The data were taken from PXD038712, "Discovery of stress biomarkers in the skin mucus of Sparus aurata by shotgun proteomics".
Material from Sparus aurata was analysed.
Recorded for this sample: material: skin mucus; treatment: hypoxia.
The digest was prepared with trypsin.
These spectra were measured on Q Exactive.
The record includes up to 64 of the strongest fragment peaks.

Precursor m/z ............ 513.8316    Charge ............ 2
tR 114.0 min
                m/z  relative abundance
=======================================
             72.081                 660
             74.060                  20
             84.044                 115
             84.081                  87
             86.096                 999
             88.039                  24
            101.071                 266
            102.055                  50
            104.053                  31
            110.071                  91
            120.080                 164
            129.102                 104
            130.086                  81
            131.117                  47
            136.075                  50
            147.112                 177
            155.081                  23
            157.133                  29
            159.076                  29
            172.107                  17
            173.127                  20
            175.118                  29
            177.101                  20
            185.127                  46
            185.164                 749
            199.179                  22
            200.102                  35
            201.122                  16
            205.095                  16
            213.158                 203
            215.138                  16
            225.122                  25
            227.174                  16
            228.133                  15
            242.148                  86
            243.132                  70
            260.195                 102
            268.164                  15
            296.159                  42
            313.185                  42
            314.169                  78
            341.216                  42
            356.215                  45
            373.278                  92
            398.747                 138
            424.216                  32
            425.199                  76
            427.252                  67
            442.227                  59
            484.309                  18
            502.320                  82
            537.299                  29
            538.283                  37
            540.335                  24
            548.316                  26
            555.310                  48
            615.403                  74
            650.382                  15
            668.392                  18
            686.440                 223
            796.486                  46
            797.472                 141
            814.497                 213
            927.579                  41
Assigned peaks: 147.112 -> y1 +K, 260.195 -> y2 +L, 373.278 -> y3 +L, 502.320 -> y4 +E, 615.403 -> y5 +L, 686.440 -> y6 +A, 814.497 -> y7 +Q, 927.579 -> y8 +L, 213.158 -> b2 +VL, 341.216 -> b3 +Q, 129.102 -> y1-18, 130.086 -> y1-17, 484.309 -> y4-18, 796.486 -> y7-18, 797.472 -> y7-17, 398.747 -> y7-18^2, 185.164 -> a2, 157.133 -> internal AL-28, 172.107 -> internal QA-28, 185.127 -> internal AL, 199.179 -> internal LL-28, 200.102 -> internal QA, 215.138 -> internal LE-28, 225.122 -> internal LE-18, 227.174 -> internal LL, 242.148 -> internal LQ, 243.132 -> internal LE, 296.159 -> internal ALE-18, 313.185 -> internal LQA, 314.169 -> internal ALE, 356.215 -> internal LEL, 427.252 -> internal ALEL, 442.227 -> internal QALE, 72.081 -> imm(V), 84.044 -> imm(E-18), 84.081 -> imm(K-17), 86.096 -> imm(L/I), 101.071 -> imm(Q), 102.055 -> imm(E)
Putative peptide: VLQALELLK
Match confidence: 99%
Modifications: none
Formula: C48H87N11O13
Precursor mass error: +0.2 ppm
Matched intensity: 85%
Backbone bonds with an ion: 8 of 8
From protein: Small ribosomal subunit protein eS19 (rps19, A0A671WK83)
Observed mass: 1025.649 Da
Residues whose order the peaks leave open: none